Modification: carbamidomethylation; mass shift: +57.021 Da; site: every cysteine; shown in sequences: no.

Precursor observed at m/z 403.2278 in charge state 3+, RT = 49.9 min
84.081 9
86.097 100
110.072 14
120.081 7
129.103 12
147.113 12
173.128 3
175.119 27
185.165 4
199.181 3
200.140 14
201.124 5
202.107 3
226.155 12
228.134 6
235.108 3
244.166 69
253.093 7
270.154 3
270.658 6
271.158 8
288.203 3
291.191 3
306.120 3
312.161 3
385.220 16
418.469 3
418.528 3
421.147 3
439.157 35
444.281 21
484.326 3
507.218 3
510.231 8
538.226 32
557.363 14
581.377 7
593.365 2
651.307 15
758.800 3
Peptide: ADHDVIISLPK
Probability: 99%
Alternatives: none
Modified residues: none; Elemental formula: C54H90N14O17; Protein match: Dodeca-satellite-binding protein 1, isoform A (Dp1, Q7KN75)
Matched peaks:
84.081 → immonium K-NH3
86.097 → immonium L/I
110.072 → immonium H
129.103 → y1-H2O
147.113 → y1
173.128 → internal-IS-CO
201.124 → internal-IS
226.155 → y2-H2O
244.166 → y2
253.093 → internal-DH
306.120 → b3-H2O
421.147 → b4-H2O
439.157 → b4
444.281 → y4
510.231 → a5
538.226 → b5
557.363 → y5
651.307 → b6

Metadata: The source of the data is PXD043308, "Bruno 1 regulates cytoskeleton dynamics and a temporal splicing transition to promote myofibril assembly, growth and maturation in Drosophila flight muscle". The sample comes from Drosophila melanogaster. Experimental condition: material: flight muscle. The enzyme used for digestion was trypsin. Mass spectrometer: Q Exactive HF. Fragmentation method: HCD.